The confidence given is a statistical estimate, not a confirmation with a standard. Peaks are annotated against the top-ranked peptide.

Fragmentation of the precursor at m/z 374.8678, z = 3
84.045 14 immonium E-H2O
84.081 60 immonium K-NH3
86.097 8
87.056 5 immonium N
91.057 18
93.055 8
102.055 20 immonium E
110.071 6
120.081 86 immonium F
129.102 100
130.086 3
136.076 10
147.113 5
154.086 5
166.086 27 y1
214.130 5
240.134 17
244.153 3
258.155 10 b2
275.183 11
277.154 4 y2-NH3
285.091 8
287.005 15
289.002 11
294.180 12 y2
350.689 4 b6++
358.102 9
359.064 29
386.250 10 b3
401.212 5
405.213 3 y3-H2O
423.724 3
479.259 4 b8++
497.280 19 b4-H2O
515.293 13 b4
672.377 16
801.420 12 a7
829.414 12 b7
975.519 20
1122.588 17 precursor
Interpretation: RTKENAEKF, probability 99%
Modifications: none
Molecular formula: C48H79N15O16
Share of listed intensity explained: 51%
Backbone bonds with an ion: 6 of 8
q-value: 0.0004
Residues the ladder does not order: R1-T2, N5-A6

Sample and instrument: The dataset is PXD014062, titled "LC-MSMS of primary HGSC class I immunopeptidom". Organism(s): Homo sapiens. Survey of the MHC class I immunopeptidome of primary high-grade serous ovarian cancer tumors to find tumor-specific antigens, including those from non-exonic and aberrantly expressed sequences. Each tumor was analysed separately, with some tumors injected twice; there are no treatment or control groups. The peptides under study were measured in the absence of a protease digestion step. Which instrument? Q Exactive HF.